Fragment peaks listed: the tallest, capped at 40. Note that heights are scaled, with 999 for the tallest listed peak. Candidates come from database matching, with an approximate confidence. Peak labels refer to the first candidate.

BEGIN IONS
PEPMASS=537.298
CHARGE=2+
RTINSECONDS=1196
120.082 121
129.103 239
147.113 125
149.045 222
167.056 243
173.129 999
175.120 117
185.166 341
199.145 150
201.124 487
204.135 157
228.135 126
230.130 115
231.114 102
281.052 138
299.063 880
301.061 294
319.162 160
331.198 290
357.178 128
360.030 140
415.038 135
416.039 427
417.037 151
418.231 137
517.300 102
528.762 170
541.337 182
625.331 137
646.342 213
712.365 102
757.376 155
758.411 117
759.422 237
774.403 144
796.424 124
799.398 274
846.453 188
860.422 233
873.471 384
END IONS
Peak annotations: 147.113 (y1) | 204.135 (y2) | 319.162 (y3) | 418.231 (y4) | 517.300 (y5) | 646.342 (y6) | 774.403 (y7) | 873.471 (y8) | 201.124 (b2) | 129.103 (y1-H2O) | 757.376 (y7-NH3) | 173.129 (a2) | 357.178 (internal VQE)
Candidates:
  TVVQEVVDGK (0.99)
PTMs: none
Elemental formula: C46H80N12O17
Theoretical neutral mass: 1072.5764 Da
Backbone bonds with an ion: 8 of 9
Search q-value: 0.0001
Source protein: Keratin, type I cytoskeletal 20 (KRT20, P35900)
Precursor neutral mass: 1072.581 Da
Order not shown by the fragments: T1-V2

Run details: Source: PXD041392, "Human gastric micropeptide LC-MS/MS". This sample is of Homo sapiens origin. Digested with trypsin. The fragmentation method was HCD, and the measurements were made on Orbitrap Fusion Lumos.